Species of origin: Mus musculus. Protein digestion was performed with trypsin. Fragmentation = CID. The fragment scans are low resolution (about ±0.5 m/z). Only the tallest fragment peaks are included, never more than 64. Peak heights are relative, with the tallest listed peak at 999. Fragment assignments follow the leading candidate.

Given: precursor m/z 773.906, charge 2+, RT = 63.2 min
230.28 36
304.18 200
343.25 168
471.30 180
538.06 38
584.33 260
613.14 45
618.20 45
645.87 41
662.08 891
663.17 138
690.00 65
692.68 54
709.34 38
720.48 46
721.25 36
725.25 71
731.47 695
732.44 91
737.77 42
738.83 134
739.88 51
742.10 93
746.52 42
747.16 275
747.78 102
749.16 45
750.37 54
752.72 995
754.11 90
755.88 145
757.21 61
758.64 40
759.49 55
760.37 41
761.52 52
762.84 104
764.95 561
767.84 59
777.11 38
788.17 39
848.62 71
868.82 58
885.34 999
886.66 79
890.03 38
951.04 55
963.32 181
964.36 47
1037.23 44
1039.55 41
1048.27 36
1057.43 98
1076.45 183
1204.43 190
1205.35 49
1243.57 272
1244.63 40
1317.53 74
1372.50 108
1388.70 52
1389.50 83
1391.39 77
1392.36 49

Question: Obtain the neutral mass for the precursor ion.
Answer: Evaluating 2 × (m/z − 1.00728) gives 1545.797 Da.

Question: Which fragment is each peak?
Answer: 885.34: b5, 662.08: y6, 764.95: parent-H2O^2+, 1243.57: b9, 584.33: b3, 304.18: y2, 1204.43: y10, 1076.45: y9, 963.32: y8, 471.30: b2, 343.25: b1, 663.17: y6 M+1, 1372.50: b10, 1057.43: b7, 1205.35: y10 M+1, 964.36: y8 M+1, 1039.55: b7-H2O, 1244.63: b9 M+1, 777.11: y7

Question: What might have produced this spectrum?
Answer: {"(tmt)-LQIWDTAGEER": "near certain"}

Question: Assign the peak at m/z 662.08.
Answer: The ion at m/z 662.08 is y6, corresponding to the last 6 residues (TAGEER), charge 1+.

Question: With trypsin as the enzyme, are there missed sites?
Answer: There are none.